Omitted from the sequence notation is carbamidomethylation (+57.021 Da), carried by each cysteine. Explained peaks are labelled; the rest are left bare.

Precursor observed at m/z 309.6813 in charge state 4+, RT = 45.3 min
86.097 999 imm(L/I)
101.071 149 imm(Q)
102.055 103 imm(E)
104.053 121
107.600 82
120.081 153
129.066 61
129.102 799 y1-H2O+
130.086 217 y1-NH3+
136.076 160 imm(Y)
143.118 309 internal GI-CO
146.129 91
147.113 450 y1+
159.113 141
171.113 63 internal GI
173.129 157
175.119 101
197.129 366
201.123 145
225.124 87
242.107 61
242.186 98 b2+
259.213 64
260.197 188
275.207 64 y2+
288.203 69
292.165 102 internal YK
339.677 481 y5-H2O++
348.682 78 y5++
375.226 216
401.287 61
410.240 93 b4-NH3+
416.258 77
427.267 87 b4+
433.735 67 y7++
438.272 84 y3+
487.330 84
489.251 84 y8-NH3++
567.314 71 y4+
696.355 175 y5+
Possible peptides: {"KIQGIEEYKK": "high, 99%"}
Mods: none
Monoisotopic mass: 1234.6921 Da
Matched intensity: 67%
From protein: Cytoplasmic dynein 1 light intermediate chain 1 (DYNC1LI1, Q9Y6G9)
Protein positions: 86-95
Organism: Homo sapiens
Order not fixed by the main ion series: K1-I2

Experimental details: The specimen is from Homo sapiens. Sample conditions: material: glioblastoma cell line cells. Ions fragmented via HCD.